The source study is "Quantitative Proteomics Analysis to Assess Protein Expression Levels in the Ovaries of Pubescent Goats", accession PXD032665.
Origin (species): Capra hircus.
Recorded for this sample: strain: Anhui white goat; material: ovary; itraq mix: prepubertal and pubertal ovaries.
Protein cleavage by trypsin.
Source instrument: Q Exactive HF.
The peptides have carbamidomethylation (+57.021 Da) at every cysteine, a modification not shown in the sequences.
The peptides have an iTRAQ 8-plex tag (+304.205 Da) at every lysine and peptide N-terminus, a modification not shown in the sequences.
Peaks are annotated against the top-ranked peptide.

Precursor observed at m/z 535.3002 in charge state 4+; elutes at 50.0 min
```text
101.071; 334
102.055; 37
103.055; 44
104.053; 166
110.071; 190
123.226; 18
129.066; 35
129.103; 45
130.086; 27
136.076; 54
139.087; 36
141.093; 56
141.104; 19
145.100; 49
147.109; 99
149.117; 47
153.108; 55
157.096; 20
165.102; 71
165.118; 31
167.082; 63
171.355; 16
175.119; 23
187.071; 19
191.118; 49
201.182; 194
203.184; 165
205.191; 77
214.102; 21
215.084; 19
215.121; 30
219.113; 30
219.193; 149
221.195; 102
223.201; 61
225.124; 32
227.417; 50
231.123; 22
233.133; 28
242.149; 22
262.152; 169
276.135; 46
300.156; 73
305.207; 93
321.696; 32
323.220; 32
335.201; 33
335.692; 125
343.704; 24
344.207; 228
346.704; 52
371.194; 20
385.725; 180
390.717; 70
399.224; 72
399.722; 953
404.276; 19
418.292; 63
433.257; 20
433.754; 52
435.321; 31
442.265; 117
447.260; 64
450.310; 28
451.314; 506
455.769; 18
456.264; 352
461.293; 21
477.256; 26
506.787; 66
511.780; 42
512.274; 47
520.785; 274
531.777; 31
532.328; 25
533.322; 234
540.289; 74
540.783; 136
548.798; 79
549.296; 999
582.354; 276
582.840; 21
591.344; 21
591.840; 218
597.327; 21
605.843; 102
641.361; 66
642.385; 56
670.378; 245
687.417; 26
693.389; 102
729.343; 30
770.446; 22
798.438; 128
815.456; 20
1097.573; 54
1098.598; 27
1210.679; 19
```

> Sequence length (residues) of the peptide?
Number of residues: 13.

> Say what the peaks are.
  101.071 immonium Q
  102.055 immonium E
  104.053 immonium M
  110.071 immonium H
  187.071 internal EG
  191.118 internal AF-CO
  219.113 internal AF
  242.149 internal QL
  276.135 internal FQ
  300.156 internal LEG
  335.692 b3++
  371.194 internal QLE
  390.717 b4-H2O++
  399.722 b4++
  418.292 b1+
  447.260 b5-H2O++
  451.314 y1+
  456.264 b5++
  511.780 b6-H2O++
  512.274 b6-NH3++
  520.785 b6++
  533.322 b2+
  540.289 b7-H2O++
  540.783 b7-NH3++
  549.296 b7++
  582.354 y2+
  597.327 b8-NH3++
  605.843 b8++
  641.361 b9++
  642.385 a3+
  670.378 b3+
  693.389 y3-NH3+
  770.446 a4+
  798.438 b4+
  1097.573 b7+
  1210.679 b8+

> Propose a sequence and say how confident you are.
{"LN[Deamidated]HQLEGLAFQMK": "high, 99%"}

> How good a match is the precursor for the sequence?
The mass error is -4.6 ppm, as the calculated m/z is 535.3027.

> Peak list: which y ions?
y1 and y2.

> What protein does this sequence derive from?
Apolipoprotein A-IV (A0A8C2NWY7), residues 363 to 375 (not unique: other genes encoding it, 1).